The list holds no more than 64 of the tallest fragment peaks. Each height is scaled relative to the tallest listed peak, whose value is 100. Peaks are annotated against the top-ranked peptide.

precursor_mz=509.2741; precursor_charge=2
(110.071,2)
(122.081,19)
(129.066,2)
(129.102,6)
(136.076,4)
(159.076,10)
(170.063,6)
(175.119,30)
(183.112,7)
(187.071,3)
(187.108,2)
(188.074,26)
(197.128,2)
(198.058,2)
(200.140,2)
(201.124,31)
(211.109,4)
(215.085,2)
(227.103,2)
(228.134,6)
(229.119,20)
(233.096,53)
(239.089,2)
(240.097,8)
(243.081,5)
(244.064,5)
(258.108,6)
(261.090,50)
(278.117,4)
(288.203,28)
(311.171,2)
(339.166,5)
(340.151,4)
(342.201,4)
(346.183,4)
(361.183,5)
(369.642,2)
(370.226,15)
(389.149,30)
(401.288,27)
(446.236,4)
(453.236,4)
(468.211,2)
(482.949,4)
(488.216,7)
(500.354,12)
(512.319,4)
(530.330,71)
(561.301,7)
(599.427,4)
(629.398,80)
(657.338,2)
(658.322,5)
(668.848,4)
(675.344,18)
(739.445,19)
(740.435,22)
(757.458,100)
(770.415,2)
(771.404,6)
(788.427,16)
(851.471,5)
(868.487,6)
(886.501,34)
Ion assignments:
175.119 y1 +R
288.203 y2 +L
401.288 y3 +I
530.330 y4 +E
629.398 y5 +V
757.458 y6 +Q
886.501 y7 +E
261.090 b2 +ME
389.149 b3 +Q
488.216 b4 +V
512.319 y4-H2O
739.445 y6-H2O
740.435 y6-NH3
370.226 y6-H2O(2+)
868.487 y7-H2O
243.081 b2-H2O
233.096 a2
200.140 int QV-CO
201.124 int VE-CO
211.109 int VE-H2O
228.134 int QV
229.119 int VE
240.097 int EQ-H2O
258.108 int EQ
342.201 int VEI
Shortlist:
- MEQVEILR | 0.99
Formula: C43H76N12O14S
Calculated monoisotopic mass: 1016.5325 Da
Mass error: +1.2 ppm
Bonds covered: 7 of 7
Protein: Tyrosine-protein phosphatase non-receptor type 12 (PTPN12, Q05209)
Residues the ladder does not order: none

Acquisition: Biological source: Homo sapiens. Protein digestion was performed with trypsin. Fragmentation method: HCD.